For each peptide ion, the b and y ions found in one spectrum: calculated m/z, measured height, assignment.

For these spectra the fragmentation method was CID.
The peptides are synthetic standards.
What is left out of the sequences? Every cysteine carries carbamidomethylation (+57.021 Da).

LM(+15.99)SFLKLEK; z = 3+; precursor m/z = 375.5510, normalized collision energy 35
<peaks>
pic 147.113 intensité 764 [y(1)]
pic 195.123 intensité 200 [y(3)++]
pic 259.171 intensité 247 [y(4)++]
pic 261.127 intensité 777 [b(2)]
pic 276.155 intensité 241 [y(2)]
pic 315.713 intensité 264 [y(5)++]
pic 348.159 intensité 509 [b(3)]
pic 368.707 intensité 31 [b(6)++]
pic 389.239 intensité 1396 [y(3)]
pic 389.247 intensité 1396 [y(6)++]
pic 425.249 intensité 203 [b(7)++]
pic 432.763 intensité 10000 [y(7)++]
pic 489.770 intensité 528 [b(8)++]
pic 495.227 intensité 431 [b(4)]
pic 506.281 intensité 6763 [y(8)++]
pic 517.334 intensité 524 [y(4)]
pic 608.311 intensité 293 [b(5)]
pic 630.419 intensité 623 [y(5)]
pic 736.406 intensité 362 [b(6)]
pic 777.487 intensité 99 [y(6)]
pic 849.490 intensité 79 [b(7)]
pic 864.519 intensité 30 [y(7)]
</peaks>

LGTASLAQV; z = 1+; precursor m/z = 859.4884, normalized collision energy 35
<peaks>
pic 246.145 intensité 63 [y(2)]
pic 272.160 intensité 222 [b(3)]
pic 317.182 intensité 302 [y(3)]
pic 343.198 intensité 547 [b(4)]
pic 430.230 intensité 954 [b(5)]
pic 430.266 intensité 954 [y(4)]
pic 517.298 intensité 1305 [y(5)]
pic 543.314 intensité 2529 [b(6)]
pic 588.335 intensité 472 [y(6)]
pic 614.351 intensité 4175 [b(7)]
pic 689.383 intensité 1923 [y(7)]
pic 742.409 intensité 10000 [b(8)]
pic 746.404 intensité 199 [y(8)]
</peaks>

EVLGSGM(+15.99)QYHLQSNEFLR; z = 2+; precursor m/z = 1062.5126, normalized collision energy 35
<peaks>
pic 399.224 intensité 31 [b(4)]
pic 435.271 intensité 2133 [y(3)]
pic 486.256 intensité 147 [b(5)]
pic 543.277 intensité 259 [b(6)]
pic 559.750 intensité 322 [b(10)++]
pic 564.314 intensité 1299 [y(4)]
pic 572.299 intensité 117 [y(9)++]
pic 616.292 intensité 166 [b(11)++]
pic 653.831 intensité 234 [y(10)++]
pic 678.357 intensité 2128 [y(5)]
pic 680.322 intensité 192 [b(12)++]
pic 690.313 intensité 455 [b(7)]
pic 723.838 intensité 89 [b(13)++]
pic 765.389 intensité 9873 [y(6)]
pic 791.378 intensité 505 [y(12)++]
pic 818.371 intensité 494 [b(8)]
pic 819.888 intensité 1036 [y(13)++]
pic 845.380 intensité 365 [b(15)++]
pic 863.404 intensité 2030 [y(14)++]
pic 891.915 intensité 6895 [y(15)++]
pic 893.448 intensité 9766 [y(7)]
pic 918.915 intensité 378 [b(16)++]
pic 948.457 intensité 8472 [y(16)++]
pic 975.457 intensité 182 [b(17)++]
pic 981.435 intensité 1451 [b(9)]
pic 997.991 intensité 2656 [y(17)++]
pic 1006.532 intensité 8530 [y(8)]
pic 1118.494 intensité 2439 [b(10)]
pic 1143.591 intensité 10000 [y(9)]
pic 1231.578 intensité 3633 [b(11)]
pic 1306.654 intensité 3879 [y(10)]
pic 1359.636 intensité 3147 [b(12)]
pic 1434.712 intensité 1825 [y(11)]
pic 1446.668 intensité 640 [b(13)]
pic 1560.711 intensité 372 [b(14)]
pic 1581.748 intensité 153 [y(12)]
pic 1638.769 intensité 370 [y(13)]
pic 1689.754 intensité 927 [b(15)]
pic 1725.801 intensité 96 [y(14)]
pic 1782.823 intensité 245 [y(15)]
pic 1836.822 intensité 348 [b(16)]
pic 1895.907 intensité 52 [y(16)]
pic 1949.906 intensité 1393 [b(17)]
</peaks>

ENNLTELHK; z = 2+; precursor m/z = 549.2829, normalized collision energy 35
<peaks>
pic 244.093 intensité 735 [b(2)]
pic 263.653 intensité 18 [y(4)++]
pic 284.172 intensité 1035 [y(2)]
pic 314.177 intensité 9 [y(5)++]
pic 358.136 intensité 913 [b(3)]
pic 370.719 intensité 117 [y(6)++]
pic 397.256 intensité 1692 [y(3)]
pic 427.740 intensité 1281 [y(7)++]
pic 471.220 intensité 805 [b(4)]
pic 476.230 intensité 482 [b(8)++]
pic 484.762 intensité 1501 [y(8)++]
pic 526.298 intensité 2529 [y(4)]
pic 572.267 intensité 153 [b(5)]
pic 627.346 intensité 10000 [y(5)]
pic 701.310 intensité 238 [b(6)]
pic 740.430 intensité 2427 [y(6)]
pic 814.394 intensité 224 [b(7)]
pic 854.473 intensité 2759 [y(7)]
pic 951.453 intensité 1771 [b(8)]
pic 968.516 intensité 63 [y(8)]
</peaks>

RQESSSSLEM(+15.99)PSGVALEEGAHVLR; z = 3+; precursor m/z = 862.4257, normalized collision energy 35
<peaks>
pic 251.124 intensité 103 [b(4)++]
pic 285.167 intensité 516 [b(2)]
pic 288.203 intensité 880 [y(2)]
pic 298.187 intensité 709 [y(5)++]
pic 338.156 intensité 326 [b(6)++]
pic 387.271 intensité 801 [y(3)]
pic 391.219 intensité 531 [y(7)++]
pic 414.210 intensité 404 [b(3)]
pic 438.215 intensité 298 [b(8)++]
pic 455.741 intensité 394 [y(8)++]
pic 501.242 intensité 1447 [b(4)]
pic 512.283 intensité 1599 [y(9)++]
pic 524.330 intensité 3132 [y(4)]
pic 547.801 intensité 1700 [y(10)++]
pic 576.253 intensité 709 [b(10)++]
pic 588.274 intensité 1134 [b(5)]
pic 595.367 intensité 1538 [y(5)]
pic 597.336 intensité 1442 [y(11)++]
pic 624.780 intensité 2246 [b(11)++]
pic 652.389 intensité 4744 [y(6)]
pic 668.296 intensité 1179 [b(12)++]
pic 669.362 intensité 2118 [y(13)++]
pic 675.306 intensité 2847 [b(6)]
pic 696.807 intensité 2181 [b(13)++]
pic 717.889 intensité 4561 [y(14)++]
pic 746.341 intensité 4480 [b(14)++]
pic 762.338 intensité 3425 [b(7)]
pic 781.432 intensité 7368 [y(7)]
pic 791.406 intensité 5889 [y(15)++]
pic 838.401 intensité 3762 [b(16)++]
pic 855.928 intensité 67 [y(16)++]
pic 875.422 intensité 3464 [b(8)]
pic 902.923 intensité 1637 [b(17)++]
pic 910.474 intensité 7202 [y(8)]
pic 912.470 intensité 1570 [y(17)++]
pic 967.444 intensité 696 [b(18)++]
pic 999.502 intensité 1448 [y(19)++]
pic 1004.464 intensité 5493 [b(9)]
pic 1023.558 intensité 6782 [y(9)]
pic 1031.473 intensité 1438 [b(20)++]
pic 1043.018 intensité 1295 [y(20)++]
pic 1086.534 intensité 994 [y(21)++]
pic 1094.595 intensité 9995 [y(10)]
pic 1149.537 intensité 7798 [b(22)++]
pic 1151.500 intensité 10000 [b(10)]
pic 1193.664 intensité 3086 [y(11)]
pic 1248.552 intensité 712 [b(11)]
pic 1250.685 intensité 2474 [y(12)]
pic 1335.584 intensité 384 [b(12)]
pic 1337.717 intensité 1090 [y(13)]
pic 1392.606 intensité 719 [b(13)]
pic 1434.770 intensité 4482 [y(14)]
pic 1491.674 intensité 795 [b(14)]
pic 1562.712 intensité 455 [b(15)]
pic 1581.805 intensité 69 [y(15)]
pic 1675.796 intensité 432 [b(16)]
pic 1804.838 intensité 371 [b(17)]
</peaks>

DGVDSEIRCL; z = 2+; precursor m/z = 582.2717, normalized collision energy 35
<peaks>
pic 173.056 intensité 132 [b(2)]
pic 272.124 intensité 2288 [b(3)]
pic 292.133 intensité 2218 [y(2)]
pic 345.684 intensité 56 [y(5)++]
pic 387.151 intensité 1807 [b(4)]
pic 389.200 intensité 84 [y(6)++]
pic 436.709 intensité 231 [b(8)++]
pic 446.713 intensité 322 [y(7)++]
pic 448.234 intensité 7490 [y(3)]
pic 474.183 intensité 967 [b(5)]
pic 496.247 intensité 916 [y(8)++]
pic 516.724 intensité 4011 [b(9)++]
pic 524.758 intensité 360 [y(9)++]
pic 561.318 intensité 5742 [y(4)]
pic 603.226 intensité 1986 [b(6)]
pic 690.360 intensité 2671 [y(5)]
pic 716.310 intensité 3379 [b(7)]
pic 777.392 intensité 4282 [y(6)]
pic 872.411 intensité 4583 [b(8)]
pic 892.419 intensité 10000 [y(7)]
pic 991.488 intensité 111 [y(8)]
pic 1032.442 intensité 915 [b(9)]
pic 1048.509 intensité 4 [y(9)]
</peaks>

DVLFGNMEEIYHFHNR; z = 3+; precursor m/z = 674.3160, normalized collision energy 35
<peaks>
pic 215.103 intensité 715 [b(2)]
pic 287.148 intensité 3 [y(4)++]
pic 289.162 intensité 21 [y(2)]
pic 328.187 intensité 1168 [b(3)]
pic 355.678 intensité 26 [y(5)++]
pic 426.221 intensité 26 [y(3)]
pic 437.209 intensité 41 [y(6)++]
pic 475.255 intensité 535 [b(4)]
pic 493.751 intensité 119 [y(7)++]
pic 532.277 intensité 113 [b(5)]
pic 558.273 intensité 154 [y(8)++]
pic 573.289 intensité 62 [y(4)]
pic 622.794 intensité 340 [y(9)++]
pic 646.320 intensité 100 [b(6)]
pic 688.314 intensité 326 [y(10)++]
pic 710.348 intensité 35 [y(5)]
pic 724.829 intensité 13 [b(12)++]
pic 745.336 intensité 720 [y(11)++]
pic 773.846 intensité 4907 [y(12)++]
pic 777.360 intensité 57 [b(7)]
pic 798.364 intensité 17 [b(13)++]
pic 866.893 intensité 15 [b(14)++]
pic 873.411 intensité 27 [y(6)]
pic 903.923 intensité 10000 [y(14)++]
pic 906.403 intensité 69 [b(8)]
pic 923.914 intensité 11 [b(15)++]
pic 953.457 intensité 13 [y(15)++]
pic 986.495 intensité 12 [y(7)]
pic 1035.445 intensité 27 [b(9)]
pic 1115.538 intensité 3 [y(8)]
pic 1148.529 intensité 18 [b(10)]
pic 1244.581 intensité 11 [y(9)]
pic 1311.593 intensité 3 [b(11)]
pic 1375.621 intensité 1 [y(10)]
</peaks>

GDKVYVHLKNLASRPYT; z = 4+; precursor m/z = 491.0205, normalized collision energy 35
<peaks>
pic 151.079 intensité 4 [b(3)++]
pic 173.056 intensité 85 [b(2)]
pic 267.141 intensité 6 [b(7)+++]
pic 282.145 intensité 41 [b(5)++]
pic 283.129 intensité 314 [y(2)]
pic 301.151 intensité 119 [b(3)]
pic 312.161 intensité 41 [y(5)++]
pic 331.679 intensité 122 [b(6)++]
pic 347.680 intensité 120 [y(6)++]
pic 380.182 intensité 1257 [y(3)]
pic 385.549 intensité 114 [b(10)+++]
pic 388.224 intensité 75 [y(10)+++]
pic 400.208 intensité 1719 [b(7)++]
pic 400.219 intensité 1719 [b(4)]
pic 404.222 intensité 153 [y(7)++]
pic 423.243 intensité 1592 [b(11)+++]
pic 446.922 intensité 4375 [b(12)+++]
pic 456.751 intensité 672 [b(8)++]
pic 461.243 intensité 807 [y(8)++]
pic 466.933 intensité 760 [y(12)+++]
pic 475.933 intensité 2759 [b(13)+++]
pic 520.798 intensité 607 [b(9)++]
pic 521.288 intensité 632 [y(13)+++]
pic 525.291 intensité 286 [y(9)++]
pic 527.967 intensité 1395 [b(14)+++]
pic 536.283 intensité 389 [y(4)]
pic 560.318 intensité 439 [b(15)+++]
pic 563.282 intensité 558 [b(5)]
pic 577.819 intensité 552 [b(10)++]
pic 581.833 intensité 884 [y(10)++]
pic 623.315 intensité 10000 [y(5)]
pic 634.362 intensité 930 [b(11)++]
pic 635.351 intensité 212 [y(16)+++]
pic 650.362 intensité 1444 [y(11)++]
pic 662.351 intensité 727 [b(6)]
pic 669.880 intensité 298 [b(12)++]
pic 694.352 intensité 2089 [y(6)]
pic 699.896 intensité 178 [y(12)++]
pic 713.396 intensité 146 [b(13)++]
pic 781.428 intensité 162 [y(13)++]
pic 791.447 intensité 37 [b(14)++]
pic 799.410 intensité 158 [b(7)]
pic 807.436 intensité 192 [y(7)]
pic 830.962 intensité 81 [y(14)++]
pic 839.973 intensité 7 [b(15)++]
pic 912.494 intensité 160 [b(8)]
pic 921.479 intensité 150 [y(8)]
pic 921.505 intensité 150 [b(16)++]
pic 1040.589 intensité 17 [b(9)]
pic 1049.574 intensité 29 [y(9)]
pic 1154.632 intensité 3 [b(10)]
pic 1162.658 intensité 6 [y(10)]
</peaks>

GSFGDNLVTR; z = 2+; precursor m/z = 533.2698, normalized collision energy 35
<peaks>
pic 175.119 intensité 455 [y(1)]
pic 276.167 intensité 2450 [y(2)]
pic 292.129 intensité 143 [b(3)]
pic 349.151 intensité 424 [b(4)]
pic 359.198 intensité 23 [y(6)++]
pic 375.235 intensité 2554 [y(3)]
pic 387.709 intensité 33 [y(7)++]
pic 461.243 intensité 10000 [y(8)++]
pic 464.178 intensité 509 [b(5)]
pic 488.319 intensité 884 [y(4)]
pic 504.759 intensité 354 [y(9)++]
pic 578.221 intensité 162 [b(6)]
pic 602.362 intensité 1151 [y(5)]
pic 691.305 intensité 473 [b(7)]
pic 717.389 intensité 1453 [y(6)]
pic 774.410 intensité 4150 [y(7)]
pic 790.373 intensité 537 [b(8)]
pic 891.421 intensité 301 [b(9)]
pic 921.479 intensité 470 [y(8)]
</peaks>

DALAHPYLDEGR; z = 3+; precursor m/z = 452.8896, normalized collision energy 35
<peaks>
pic 175.119 intensité 24 [y(1)]
pic 181.095 intensité 17 [y(3)++]
pic 187.071 intensité 1151 [b(2)]
pic 232.140 intensité 227 [y(2)]
pic 238.609 intensité 87 [y(4)++]
pic 295.151 intensité 69 [y(5)++]
pic 300.155 intensité 713 [b(3)]
pic 303.156 intensité 10 [b(6)++]
pic 361.183 intensité 160 [y(3)]
pic 371.193 intensité 93 [b(4)]
pic 376.682 intensité 28 [y(6)++]
pic 425.209 intensité 425 [y(7)++]
pic 441.229 intensité 624 [b(8)++]
pic 476.210 intensité 366 [y(4)]
pic 493.738 intensité 595 [y(8)++]
pic 498.743 intensité 63 [b(9)++]
pic 508.251 intensité 99 [b(5)]
pic 529.257 intensité 4348 [y(9)++]
pic 563.264 intensité 59 [b(10)++]
pic 585.799 intensité 10000 [y(10)++]
pic 589.294 intensité 73 [y(5)]
pic 605.304 intensité 88 [b(6)]
pic 621.317 intensité 136 [y(11)++]
pic 752.357 intensité 15 [y(6)]
pic 768.367 intensité 38 [b(7)]
pic 849.410 intensité 253 [y(7)]
pic 881.452 intensité 33 [b(8)]
pic 986.469 intensité 3 [y(8)]
pic 996.479 intensité 8 [b(9)]
</peaks>

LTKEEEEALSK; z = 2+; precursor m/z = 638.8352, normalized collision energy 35
<peaks>
pic 215.139 intensité 152 [b(2)]
pic 234.145 intensité 704 [y(2)]
pic 274.158 intensité 2 [y(5)++]
pic 301.163 intensité 5 [b(5)++]
pic 343.234 intensité 267 [b(3)]
pic 347.229 intensité 380 [y(3)]
pic 418.266 intensité 972 [y(4)]
pic 430.206 intensité 7 [b(7)++]
pic 465.724 intensité 43 [b(8)++]
pic 467.722 intensité 7 [y(8)++]
pic 472.277 intensité 1100 [b(4)]
pic 531.769 intensité 10000 [y(9)++]
pic 547.309 intensité 1082 [y(5)]
pic 565.782 intensité 261 [b(10)++]
pic 582.293 intensité 4287 [y(10)++]
pic 601.319 intensité 441 [b(5)]
pic 676.351 intensité 1306 [y(6)]
pic 730.362 intensité 583 [b(6)]
pic 805.394 intensité 2898 [y(7)]
pic 859.404 intensité 431 [b(7)]
pic 930.441 intensité 518 [b(8)]
pic 934.436 intensité 5234 [y(8)]
pic 1043.526 intensité 1101 [b(9)]
pic 1062.531 intensité 1577 [y(9)]
pic 1130.558 intensité 481 [b(10)]
pic 1163.579 intensité 149 [y(10)]
</peaks>

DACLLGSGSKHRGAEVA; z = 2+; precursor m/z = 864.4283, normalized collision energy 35
<peaks>
pic 318.166 intensité 74 [y(3)]
pic 347.102 intensité 1376 [b(3)]
pic 389.203 intensité 181 [y(4)]
pic 434.243 intensité 149 [y(8)++]
pic 446.225 intensité 252 [y(5)]
pic 460.186 intensité 1058 [b(4)]
pic 495.240 intensité 285 [b(10)++]
pic 506.270 intensité 84 [y(10)++]
pic 573.270 intensité 917 [b(5)]
pic 578.297 intensité 687 [y(12)++]
pic 602.326 intensité 2106 [y(6)]
pic 630.292 intensité 643 [b(6)]
pic 634.839 intensité 1047 [y(13)++]
pic 641.820 intensité 939 [b(12)++]
pic 670.330 intensité 569 [b(13)++]
pic 691.381 intensité 974 [y(14)++]
pic 705.849 intensité 995 [b(14)++]
pic 717.324 intensité 1256 [b(7)]
pic 739.385 intensité 5181 [y(7)]
pic 770.370 intensité 5420 [b(15)++]
pic 771.396 intensité 3533 [y(15)++]
pic 774.345 intensité 1002 [b(8)]
pic 806.915 intensité 8730 [y(16)++]
pic 819.904 intensité 10000 [b(16)++]
pic 867.480 intensité 94 [y(8)]
pic 954.512 intensité 728 [y(9)]
pic 989.472 intensité 278 [b(10)]
pic 1011.533 intensité 2075 [y(10)]
pic 1098.565 intensité 1709 [y(11)]
pic 1126.531 intensité 177 [b(11)]
pic 1155.587 intensité 5464 [y(12)]
pic 1268.671 intensité 1874 [y(13)]
pic 1282.632 intensité 378 [b(12)]
pic 1339.654 intensité 422 [b(13)]
pic 1381.755 intensité 438 [y(14)]
pic 1410.691 intensité 256 [b(14)]
pic 1539.733 intensité 40 [b(15)]
pic 1541.785 intensité 68 [y(15)]
</peaks>